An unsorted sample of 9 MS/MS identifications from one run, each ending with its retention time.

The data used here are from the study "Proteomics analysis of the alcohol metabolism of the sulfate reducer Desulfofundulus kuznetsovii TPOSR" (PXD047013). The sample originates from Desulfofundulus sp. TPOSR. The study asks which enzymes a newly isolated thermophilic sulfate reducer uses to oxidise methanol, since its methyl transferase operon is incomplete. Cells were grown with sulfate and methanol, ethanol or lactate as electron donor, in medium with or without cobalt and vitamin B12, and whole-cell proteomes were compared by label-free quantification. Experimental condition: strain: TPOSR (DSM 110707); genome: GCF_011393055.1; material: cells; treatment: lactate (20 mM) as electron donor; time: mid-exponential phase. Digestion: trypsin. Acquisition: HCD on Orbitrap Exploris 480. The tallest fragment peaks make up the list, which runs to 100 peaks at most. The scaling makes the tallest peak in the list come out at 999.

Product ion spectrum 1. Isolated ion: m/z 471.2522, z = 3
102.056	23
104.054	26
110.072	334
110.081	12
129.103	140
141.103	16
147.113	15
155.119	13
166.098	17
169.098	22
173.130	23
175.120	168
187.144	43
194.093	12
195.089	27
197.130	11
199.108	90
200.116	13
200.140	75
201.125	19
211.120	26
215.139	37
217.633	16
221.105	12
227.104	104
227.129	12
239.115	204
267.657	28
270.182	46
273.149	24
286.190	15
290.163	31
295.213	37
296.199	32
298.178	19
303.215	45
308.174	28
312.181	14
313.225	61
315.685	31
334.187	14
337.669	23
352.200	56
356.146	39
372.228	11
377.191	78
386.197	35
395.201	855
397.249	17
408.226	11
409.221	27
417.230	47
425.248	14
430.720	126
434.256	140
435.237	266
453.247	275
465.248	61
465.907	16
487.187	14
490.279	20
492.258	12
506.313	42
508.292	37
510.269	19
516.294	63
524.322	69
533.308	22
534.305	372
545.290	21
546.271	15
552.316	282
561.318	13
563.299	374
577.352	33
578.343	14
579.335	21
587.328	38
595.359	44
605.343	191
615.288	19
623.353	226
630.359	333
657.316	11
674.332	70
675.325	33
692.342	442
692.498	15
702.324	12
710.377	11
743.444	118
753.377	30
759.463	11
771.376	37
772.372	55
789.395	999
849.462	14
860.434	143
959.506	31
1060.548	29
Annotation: y1 at 175.120, y2 at 303.215, y3 at 434.256, y3++ at 217.633, y4 at 563.299, y5 at 692.342, y6 at 789.395, y6++ at 395.201, y7 at 860.434, y7++ at 430.720, y8 at 959.506, y9 at 1060.548, b2 at 239.115, b3 at 352.200, b4 at 453.247, b4++ at 227.129, b5 at 552.316, b6 at 623.353, b6++ at 312.181, y2-NH3 at 286.190, y3-NH3 at 417.230, y4-H2O at 545.290, y4-NH3 at 546.271, y4-H2O++ at 273.149, y5-H2O at 674.332, y5-H2O++ at 337.669, y6-NH3 at 772.372, y6-H2O++ at 386.197, b2-H2O at 221.105, b3-H2O at 334.187, b4-H2O at 435.237, b5-H2O at 534.305, b5-H2O++ at 267.657, b6-H2O at 605.343, a2 at 211.120, a5 at 524.322, a6 at 595.359, precursor-H2O+++ at 465.248, internal AP-CO at 141.103, internal AP at 169.098, internal TV-CO at 173.130, internal TL-CO at 187.144, internal TL-H2O at 197.130, internal PE-CO at 199.108, internal TV at 201.125, internal TL at 215.139, internal PE at 227.104, internal PEE at 356.146, internal PEEM at 487.187, imm(E) at 102.056, imm(M) at 104.054, imm(H) at 110.072
Best match: HTLTVAPEEMKR
Confidence: very strong, 99%
Recorded at 14.5 min

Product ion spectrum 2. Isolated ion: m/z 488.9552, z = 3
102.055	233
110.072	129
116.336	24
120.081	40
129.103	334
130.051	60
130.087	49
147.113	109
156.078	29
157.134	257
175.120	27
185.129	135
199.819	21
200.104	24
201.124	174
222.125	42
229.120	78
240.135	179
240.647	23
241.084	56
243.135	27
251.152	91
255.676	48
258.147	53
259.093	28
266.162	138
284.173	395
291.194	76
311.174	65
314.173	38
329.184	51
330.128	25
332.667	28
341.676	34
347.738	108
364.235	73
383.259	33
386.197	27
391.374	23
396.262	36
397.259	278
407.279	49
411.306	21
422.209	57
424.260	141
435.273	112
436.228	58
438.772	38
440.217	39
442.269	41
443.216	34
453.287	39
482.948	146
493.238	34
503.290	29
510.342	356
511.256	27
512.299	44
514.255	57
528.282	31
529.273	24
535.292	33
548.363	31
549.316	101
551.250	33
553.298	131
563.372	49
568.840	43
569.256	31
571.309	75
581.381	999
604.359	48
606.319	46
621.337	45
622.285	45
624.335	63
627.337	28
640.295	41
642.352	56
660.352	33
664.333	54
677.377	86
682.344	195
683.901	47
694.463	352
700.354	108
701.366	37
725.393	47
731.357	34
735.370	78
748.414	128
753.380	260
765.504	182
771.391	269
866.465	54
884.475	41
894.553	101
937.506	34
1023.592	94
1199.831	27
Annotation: y1 at 147.113, y2 at 284.173, y3 at 397.259, y4 at 510.342, y4++ at 255.676, y5 at 581.381, y5++ at 291.194, y6 at 694.463, y6++ at 347.738, y7 at 765.504, y7++ at 383.259, y8 at 894.553, y9 at 1023.592, y9++ at 512.299, y10++ at 568.840, y11++ at 604.359, b2 at 258.147, b3 at 329.184, b4 at 442.269, b5 at 571.309, b6 at 700.354, b7 at 771.391, b7++ at 386.197, b8 at 884.475, y1-H2O at 129.103, y1-NH3 at 130.087, y2-H2O at 266.162, y8-H2O++ at 438.772, y9-H2O++ at 503.290, b2-H2O at 240.135, b3-H2O at 311.174, b4-H2O at 424.260, b5-H2O at 553.298, b6-H2O at 682.344, b6-H2O++ at 341.676, b7-H2O at 753.380, b8-H2O at 866.465, b9-H2O at 937.506, a1 at 102.055, precursor-H2O+++ at 482.948, internal AI-CO at 157.134, internal AI at 185.129, internal EE-H2O at 241.084, internal IE at 243.135, internal LH at 251.152, internal EE at 259.093, internal AIE at 314.173, internal LLH at 364.235, internal ALLH at 435.273, internal AIEE at 443.216, imm(H) at 110.072
Best match: EKAIEEALALLHK
Confidence: very strong, 99%
Recorded at 33.4 min

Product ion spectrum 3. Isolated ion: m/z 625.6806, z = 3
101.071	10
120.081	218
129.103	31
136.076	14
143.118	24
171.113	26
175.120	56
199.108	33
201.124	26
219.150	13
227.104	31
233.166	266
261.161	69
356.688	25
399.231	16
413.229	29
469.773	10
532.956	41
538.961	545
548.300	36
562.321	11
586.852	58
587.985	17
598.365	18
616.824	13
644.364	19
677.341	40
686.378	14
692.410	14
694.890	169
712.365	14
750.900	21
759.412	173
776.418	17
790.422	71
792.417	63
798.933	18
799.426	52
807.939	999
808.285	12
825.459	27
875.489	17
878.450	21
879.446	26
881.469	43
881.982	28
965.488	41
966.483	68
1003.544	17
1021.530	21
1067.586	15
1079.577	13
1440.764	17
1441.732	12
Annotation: y1 at 175.120, y4 at 548.300, y5 at 677.341, y6 at 790.422, y9++ at 586.852, y10++ at 644.364, y11++ at 694.890, y12++ at 759.412, y13++ at 807.939, y13+++ at 538.961, y14++ at 881.469, y14+++ at 587.985, b2 at 261.161, y11-NH3++ at 686.378, y12-NH3++ at 750.900, y13-H2O++ at 798.933, y13-NH3++ at 799.426, b9-H2O at 1067.586, a2 at 233.166, internal PE-CO at 199.108, internal PE at 227.104, internal PETDRL at 712.365, imm(F) at 120.081
Best match: LFPETDRLIIENMKR
Confidence: very strong, 99%
Recorded at 29.8 min

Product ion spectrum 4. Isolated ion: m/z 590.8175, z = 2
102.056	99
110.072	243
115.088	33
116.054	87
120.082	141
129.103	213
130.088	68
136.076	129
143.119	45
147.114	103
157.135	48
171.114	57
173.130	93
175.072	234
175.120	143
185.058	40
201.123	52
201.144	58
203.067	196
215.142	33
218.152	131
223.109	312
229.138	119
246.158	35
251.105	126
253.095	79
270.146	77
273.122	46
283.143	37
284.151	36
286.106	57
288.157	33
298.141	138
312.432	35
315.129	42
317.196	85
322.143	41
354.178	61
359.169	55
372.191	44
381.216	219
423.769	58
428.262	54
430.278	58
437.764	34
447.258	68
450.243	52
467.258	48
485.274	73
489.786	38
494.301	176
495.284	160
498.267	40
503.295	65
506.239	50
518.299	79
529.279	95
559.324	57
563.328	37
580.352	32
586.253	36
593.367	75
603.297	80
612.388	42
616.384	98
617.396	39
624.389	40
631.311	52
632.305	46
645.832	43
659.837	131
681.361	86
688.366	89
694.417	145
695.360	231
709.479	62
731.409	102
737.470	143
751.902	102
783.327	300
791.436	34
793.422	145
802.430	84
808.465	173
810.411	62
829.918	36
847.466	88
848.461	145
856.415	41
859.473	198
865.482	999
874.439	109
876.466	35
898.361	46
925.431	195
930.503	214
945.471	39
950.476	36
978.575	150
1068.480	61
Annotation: y1 at 147.114, y2 at 218.152, y3 at 381.216, y4 at 494.301, y5 at 593.367, y6 at 694.417, y7 at 808.465, y8 at 865.482, y9 at 978.575, y9++ at 489.786, b2 at 203.067, y1-H2O at 129.103, y1-NH3 at 130.088, y2-NH3 at 201.123, y7-NH3 at 791.436, y8-H2O at 847.466, y8-NH3 at 848.461, b2-H2O at 185.058, b3-H2O at 298.141, b9-H2O at 945.471, a2 at 175.072, a3 at 288.157, internal GNT at 273.122, internal SIGN at 372.191, imm(Y) at 136.076
Best match: DSIGNTVLYAK
Confidence: very strong, 99%
Probable second peptide in the scan: HDKRFEHPTGIAITVSDTAGEEEIAAR (5+), giving y1 at 175.120, y2 at 246.158, b2 at 253.095, y3 at 317.196, y4 at 430.278, y5 at 559.324, y6 at 688.366
Recorded at 24.8 min

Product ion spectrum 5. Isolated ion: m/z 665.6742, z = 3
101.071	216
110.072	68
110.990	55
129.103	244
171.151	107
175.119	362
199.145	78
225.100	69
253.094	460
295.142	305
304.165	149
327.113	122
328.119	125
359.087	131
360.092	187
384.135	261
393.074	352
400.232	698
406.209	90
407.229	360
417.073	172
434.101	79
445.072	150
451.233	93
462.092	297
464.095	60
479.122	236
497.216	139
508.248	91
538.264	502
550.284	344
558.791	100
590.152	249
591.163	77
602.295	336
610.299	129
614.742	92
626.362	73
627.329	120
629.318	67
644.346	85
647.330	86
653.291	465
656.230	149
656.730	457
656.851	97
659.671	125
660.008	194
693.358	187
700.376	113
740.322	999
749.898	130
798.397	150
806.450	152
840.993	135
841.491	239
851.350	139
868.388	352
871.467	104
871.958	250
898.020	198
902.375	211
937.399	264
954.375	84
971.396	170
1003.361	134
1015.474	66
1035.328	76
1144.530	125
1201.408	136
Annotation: y1 at 175.119, y3 at 400.232, y6 at 700.376, y9 at 1015.474, y9++ at 508.248, y10 at 1144.530, y11++ at 629.318, y12++ at 693.358, y13++ at 749.898, y14++ at 806.450, y15++ at 871.958, y16+++ at 627.329, b2 at 253.094, b3 at 384.135, b4 at 497.216, b5 at 610.299, b14++ at 798.397, y7-H2O++ at 406.209, a2 at 225.100, precursor-H2O+++ at 659.671, imm(Q) at 101.071, imm(H) at 110.072, precursor-H2O+++ isotope at 660.008
Best match: DHMLIKIEGEEGKDPQR
Confidence: very strong, 99%
Recorded at 18.7 min

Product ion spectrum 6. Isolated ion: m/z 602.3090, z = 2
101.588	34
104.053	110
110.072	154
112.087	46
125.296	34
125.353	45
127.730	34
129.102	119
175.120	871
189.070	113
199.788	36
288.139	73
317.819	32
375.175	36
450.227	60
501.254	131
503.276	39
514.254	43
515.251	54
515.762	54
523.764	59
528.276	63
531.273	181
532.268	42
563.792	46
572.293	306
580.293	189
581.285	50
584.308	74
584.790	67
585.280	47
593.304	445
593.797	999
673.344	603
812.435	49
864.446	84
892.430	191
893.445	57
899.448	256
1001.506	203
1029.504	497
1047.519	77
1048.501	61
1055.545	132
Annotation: y1 at 175.120, y5 at 673.344, b2 at 189.070, b3 at 288.139, b4 at 375.175, b5 at 531.273, b8 at 892.430, b9 at 1029.504, b9++ at 515.251, y7-NH3 at 899.448, y7-NH3++ at 450.227, y9-NH3 at 1055.545, y9-NH3++ at 528.276, a5 at 503.276, a8 at 864.446, a9 at 1001.506, precursor-H2O++ at 593.304, precursor-NH3++ at 593.797, imm(M) at 104.053, imm(H) at 110.072, imm(R-NH3) at 112.087
Best match: MGVSRPTYHR
Confidence: very strong, 99%
Recorded at 11.3 min

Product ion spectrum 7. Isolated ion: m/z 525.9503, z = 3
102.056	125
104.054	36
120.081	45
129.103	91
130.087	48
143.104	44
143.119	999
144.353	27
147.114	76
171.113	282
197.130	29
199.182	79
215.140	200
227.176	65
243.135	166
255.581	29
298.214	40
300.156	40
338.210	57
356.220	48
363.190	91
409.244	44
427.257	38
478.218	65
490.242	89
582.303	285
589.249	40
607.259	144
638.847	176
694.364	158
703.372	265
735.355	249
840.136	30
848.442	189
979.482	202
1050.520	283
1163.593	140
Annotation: y1 at 147.114, y3 at 363.190, y4 at 478.218, y5 at 607.259, y6 at 735.355, y7 at 848.442, y8 at 979.482, y8++ at 490.242, y9 at 1050.520, y10 at 1163.593, y10++ at 582.303, y11++ at 638.847, y12++ at 703.372, b2 at 171.113, b3 at 300.156, y1-H2O at 129.103, y1-NH3 at 130.087, y5-H2O at 589.249, y12-H2O++ at 694.364, a2 at 143.119, internal LL-CO at 199.182, internal LE-CO at 215.140, internal LL at 227.176, internal LE at 243.135, internal LLA at 298.214, internal LEL-H2O at 338.210, internal LEL at 356.220, internal ELLA at 427.257, imm(E) at 102.056, imm(M) at 104.054
Best match: GLELLAMLKEDSEK
Confidence: very strong, 99%
Recorded at 38.9 min

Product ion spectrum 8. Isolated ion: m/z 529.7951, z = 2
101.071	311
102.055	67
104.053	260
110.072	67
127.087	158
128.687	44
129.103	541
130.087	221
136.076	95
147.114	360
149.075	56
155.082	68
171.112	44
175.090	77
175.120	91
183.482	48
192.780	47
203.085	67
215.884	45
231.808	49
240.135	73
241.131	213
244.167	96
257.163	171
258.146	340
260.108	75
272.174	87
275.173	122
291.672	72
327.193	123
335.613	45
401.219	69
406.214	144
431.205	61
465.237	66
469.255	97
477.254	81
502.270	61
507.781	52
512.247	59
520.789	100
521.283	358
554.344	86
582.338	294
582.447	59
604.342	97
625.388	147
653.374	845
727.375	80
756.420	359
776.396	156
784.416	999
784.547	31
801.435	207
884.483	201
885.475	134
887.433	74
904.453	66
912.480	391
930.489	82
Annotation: y1 at 147.114, y2 at 275.173, y3 at 406.214, y4 at 477.254, y7 at 801.435, y7++ at 401.219, b4 at 469.255, b5 at 582.338, b5++ at 291.672, b6 at 653.374, b6++ at 327.193, b7 at 784.416, b8 at 912.480, y1-H2O at 129.103, y1-NH3 at 130.087, y2-H2O at 257.163, y2-NH3 at 258.146, b2-NH3 at 241.131, a5 at 554.344, a7 at 756.420, a8 at 884.483, precursor-H2O++ at 520.789, precursor-NH3++ at 521.283, internal AM-CO at 175.090, internal AM at 203.085, internal MQ at 260.108, imm(Q) at 101.071, imm(M) at 104.053
Best match: TRPNLAMQK
Confidence: very strong, 99%
Recorded at 12.0 min

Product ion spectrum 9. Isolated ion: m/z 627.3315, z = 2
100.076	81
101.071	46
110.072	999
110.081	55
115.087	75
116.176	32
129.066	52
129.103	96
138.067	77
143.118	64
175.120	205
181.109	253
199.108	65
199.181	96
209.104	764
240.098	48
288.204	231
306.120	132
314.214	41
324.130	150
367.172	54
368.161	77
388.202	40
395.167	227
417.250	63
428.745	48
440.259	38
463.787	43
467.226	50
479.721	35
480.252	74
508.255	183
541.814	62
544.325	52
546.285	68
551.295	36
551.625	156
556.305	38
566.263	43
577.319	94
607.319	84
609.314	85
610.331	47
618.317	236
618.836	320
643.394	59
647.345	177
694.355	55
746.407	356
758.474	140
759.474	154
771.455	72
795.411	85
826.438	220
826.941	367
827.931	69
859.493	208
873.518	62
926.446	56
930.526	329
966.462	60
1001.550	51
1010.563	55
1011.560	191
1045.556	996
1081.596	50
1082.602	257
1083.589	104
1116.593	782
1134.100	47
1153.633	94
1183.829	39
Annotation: y1 at 175.120, y2 at 288.204, y3 at 417.250, y4 at 546.285, y5 at 647.345, y6 at 746.407, y7 at 859.493, y8 at 930.526, y9 at 1045.556, y10 at 1116.593, b2 at 209.104, b3 at 324.130, b4 at 395.167, b5 at 508.255, b6 at 607.319, b9 at 966.462, b3-H2O at 306.120, a2 at 181.109, a4 at 367.172, precursor-H2O++ at 618.317, imm(H) at 110.072
Best match: HADAIVTEEIR
Confidence: very strong, 99%
Recorded at 18.1 min